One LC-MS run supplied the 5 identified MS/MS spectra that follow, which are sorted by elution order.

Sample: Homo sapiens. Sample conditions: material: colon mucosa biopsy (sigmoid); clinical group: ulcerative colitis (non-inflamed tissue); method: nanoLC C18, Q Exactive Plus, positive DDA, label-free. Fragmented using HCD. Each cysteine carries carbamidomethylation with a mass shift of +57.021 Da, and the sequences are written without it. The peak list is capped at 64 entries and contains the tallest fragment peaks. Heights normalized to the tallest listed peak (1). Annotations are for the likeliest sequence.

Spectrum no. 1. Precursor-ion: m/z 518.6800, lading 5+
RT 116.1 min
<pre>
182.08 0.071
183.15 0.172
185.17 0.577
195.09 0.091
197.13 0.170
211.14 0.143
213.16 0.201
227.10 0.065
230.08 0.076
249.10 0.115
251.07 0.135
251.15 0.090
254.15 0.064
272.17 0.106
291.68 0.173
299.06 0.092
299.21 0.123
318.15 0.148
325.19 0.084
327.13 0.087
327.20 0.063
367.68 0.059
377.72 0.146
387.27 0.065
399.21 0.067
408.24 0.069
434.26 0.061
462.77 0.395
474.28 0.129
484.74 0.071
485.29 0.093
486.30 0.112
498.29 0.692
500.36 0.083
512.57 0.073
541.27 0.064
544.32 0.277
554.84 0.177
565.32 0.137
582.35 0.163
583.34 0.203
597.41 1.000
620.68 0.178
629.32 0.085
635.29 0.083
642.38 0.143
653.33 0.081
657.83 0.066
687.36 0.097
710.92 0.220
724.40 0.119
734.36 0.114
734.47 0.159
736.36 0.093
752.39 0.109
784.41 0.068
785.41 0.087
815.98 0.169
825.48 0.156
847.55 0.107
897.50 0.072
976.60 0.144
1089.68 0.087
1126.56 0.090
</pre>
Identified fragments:
y3	387.27
y4	500.36
y5	597.41
y5^2	299.21
y6	734.47
y7	847.55
y8	976.60
y9	1089.68
y11^2	642.38
y12^2	710.92
y12^3	474.28
y14^2	815.98
y14^3	544.32
y16^3	620.68
int NDP	327.13
Possible sequences:
1. (+42.01)-DTMKVINDPIHGHIELHPLLVR (confidence 90%)
Formula: C116H189N33O32S | Mass error: -10.1 ppm | Protein match: Deoxynucleoside triphosphate triphosphohydrolase SAMHD1 (SAMHD1, Q9Y3Z3) | Protein's organism: Homo sapiens | Neutral mass: 2588.364 Da

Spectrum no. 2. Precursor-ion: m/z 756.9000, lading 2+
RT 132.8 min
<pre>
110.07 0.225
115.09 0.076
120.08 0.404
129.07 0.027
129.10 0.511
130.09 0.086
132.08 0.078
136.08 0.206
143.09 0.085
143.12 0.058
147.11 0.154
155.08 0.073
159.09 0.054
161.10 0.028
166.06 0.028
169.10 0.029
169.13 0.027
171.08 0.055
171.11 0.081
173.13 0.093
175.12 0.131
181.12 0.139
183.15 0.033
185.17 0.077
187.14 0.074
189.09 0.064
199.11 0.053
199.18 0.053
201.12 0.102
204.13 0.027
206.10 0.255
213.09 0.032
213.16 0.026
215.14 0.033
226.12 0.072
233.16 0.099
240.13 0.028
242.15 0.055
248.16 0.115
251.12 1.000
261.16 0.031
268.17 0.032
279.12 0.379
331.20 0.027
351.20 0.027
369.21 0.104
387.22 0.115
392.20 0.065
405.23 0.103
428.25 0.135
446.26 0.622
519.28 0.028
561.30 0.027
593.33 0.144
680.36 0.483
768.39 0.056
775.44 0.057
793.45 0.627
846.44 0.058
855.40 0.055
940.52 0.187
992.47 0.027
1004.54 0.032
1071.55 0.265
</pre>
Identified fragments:
y1	147.11
y2	248.16
y4	446.26
y5	593.33
y6	680.36
y7	793.45
y8	940.52
y9	1071.55
y1-NH3	130.09
y3-H2O	331.20
y4-H2O	428.25
y7-H2O	775.44
a1	129.10
int PT-CO	171.11
int LS-CO	173.13
int PT	199.11
int LS	201.12
int FL-CO	233.16
int MF-CO	251.12
int FL	261.16
int MF	279.12
int MFL	392.20
F immonium	120.08
Possible sequences:
1. (+43.01)-LERMFLSFPTTK (confidence 99%)
Formula: C69H109N17O19S | Mass error: +3.2 ppm | Protein match: Hemoglobin subunit alpha (HBA1, P69905) | Protein's organism: Homo sapiens | Neutral mass: 1511.785 Da

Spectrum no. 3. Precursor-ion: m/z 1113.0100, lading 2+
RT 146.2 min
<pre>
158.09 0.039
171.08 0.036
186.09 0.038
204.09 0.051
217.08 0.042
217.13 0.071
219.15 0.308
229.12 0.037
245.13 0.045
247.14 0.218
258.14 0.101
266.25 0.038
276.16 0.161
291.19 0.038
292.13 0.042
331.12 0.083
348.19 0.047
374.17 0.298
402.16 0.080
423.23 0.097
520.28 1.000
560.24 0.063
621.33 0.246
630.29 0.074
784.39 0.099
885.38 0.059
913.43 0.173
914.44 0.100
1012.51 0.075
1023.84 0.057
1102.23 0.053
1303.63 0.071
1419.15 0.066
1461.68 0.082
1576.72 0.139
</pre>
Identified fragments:
y2	276.16
y3	423.23
y4	520.28
y5	621.33
y6	784.39
y7	913.43
y8	1012.51
y10	1303.63
y12	1461.68
y13	1576.72
b2	247.14
b3	348.19
y2-H2O	258.14
b5-NH3	560.24
b6-H2O	630.29
a2	219.15
int NA-CO	158.09
int NA	186.09
int TD	217.08
int PF-CO	217.13
int VE	229.12
int PF	245.13
int YQ	292.13
int TDN	331.12
int PFE	374.17
int TDNA	402.16
Possible sequences:
1. FVTDNADGTYQVEYTPFEK isolated at M+1 (confidence 90%)
Formula: C101H142N22O35 | Protein match: Filamin-B (FLNB, O75369) | Protein's organism: Homo sapiens | Neutral mass: 2224.005 Da (M+1 peak)

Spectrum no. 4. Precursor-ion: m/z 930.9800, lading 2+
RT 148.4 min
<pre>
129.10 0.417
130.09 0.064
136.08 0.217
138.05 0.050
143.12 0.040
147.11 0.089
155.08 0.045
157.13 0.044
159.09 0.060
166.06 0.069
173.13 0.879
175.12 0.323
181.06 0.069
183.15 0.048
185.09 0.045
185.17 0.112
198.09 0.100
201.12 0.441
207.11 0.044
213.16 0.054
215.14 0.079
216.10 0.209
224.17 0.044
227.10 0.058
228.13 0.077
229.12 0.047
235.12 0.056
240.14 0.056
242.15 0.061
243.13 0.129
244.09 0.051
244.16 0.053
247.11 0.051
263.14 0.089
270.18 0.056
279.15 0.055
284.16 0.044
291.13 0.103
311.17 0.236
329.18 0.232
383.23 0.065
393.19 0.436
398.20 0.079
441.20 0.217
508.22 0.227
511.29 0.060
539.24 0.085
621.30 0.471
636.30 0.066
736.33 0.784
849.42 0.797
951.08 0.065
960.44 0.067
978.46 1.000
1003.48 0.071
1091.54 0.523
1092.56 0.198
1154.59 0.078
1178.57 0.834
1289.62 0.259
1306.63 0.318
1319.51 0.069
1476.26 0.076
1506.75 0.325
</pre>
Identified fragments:
y1	175.12
y3	393.19
y4	508.22
y5	621.30
y6	736.33
y7	849.42
y8	978.46
y9	1091.54
y10	1178.57
y11	1306.63
y13	1506.75
y8-H2O	960.44
int TV-CO	173.13
int QS-H2O	198.09
int TV	201.12
int LE-CO	215.14
int QS	216.10
int VQ	228.13
int ID	229.12
int LE	243.13
int TVQ-H2O	311.17
int TVQ	329.18
Possible sequences:
1. (+42.01)-RRTVQSLEIDLDSMR (confidence 99%)
Formula: C76H133N25O27S | Mass error: -3.7 ppm | Protein match: Keratin, type I cytoskeletal 18 (KRT18, P05783) | Protein's organism: Homo sapiens | Neutral mass: 1859.945 Da

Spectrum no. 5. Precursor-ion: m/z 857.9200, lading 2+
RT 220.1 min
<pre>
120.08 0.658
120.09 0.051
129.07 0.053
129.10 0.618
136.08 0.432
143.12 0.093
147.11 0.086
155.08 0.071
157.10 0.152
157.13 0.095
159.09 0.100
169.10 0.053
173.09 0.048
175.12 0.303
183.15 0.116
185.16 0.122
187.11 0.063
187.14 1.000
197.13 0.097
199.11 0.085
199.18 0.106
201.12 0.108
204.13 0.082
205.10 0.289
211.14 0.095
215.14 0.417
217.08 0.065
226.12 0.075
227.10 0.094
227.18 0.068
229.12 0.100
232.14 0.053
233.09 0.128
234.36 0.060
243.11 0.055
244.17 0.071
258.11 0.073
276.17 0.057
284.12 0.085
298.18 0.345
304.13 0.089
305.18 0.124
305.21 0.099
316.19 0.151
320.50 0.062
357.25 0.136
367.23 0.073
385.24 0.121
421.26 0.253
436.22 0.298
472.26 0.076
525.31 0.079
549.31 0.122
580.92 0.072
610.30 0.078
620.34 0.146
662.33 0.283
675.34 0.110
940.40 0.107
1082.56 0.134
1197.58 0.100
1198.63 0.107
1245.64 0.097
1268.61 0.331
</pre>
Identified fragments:
y1	147.11
y2	204.13
y3	305.18
y4	436.22
y6	620.34
y10	1082.56
y11	1197.58
y12	1268.61
b2	215.14
b3	316.19
y1-H2O	129.10
y2-NH3	187.11
b2-H2O	197.13
b3-H2O	298.18
a2	187.14
int TM-CO	205.10
int TM	233.09
int TMA	304.13
F immonium	120.08
Possible sequences:
1. TITMADSDFLALMTGK (confidence 99%)
Formula: C74H123N17O25S2 | Mass error: -3.7 ppm | Protein match: Sterol carrier protein 2 (SCP2, P22307) | Protein's organism: Homo sapiens | Neutral mass: 1713.825 Da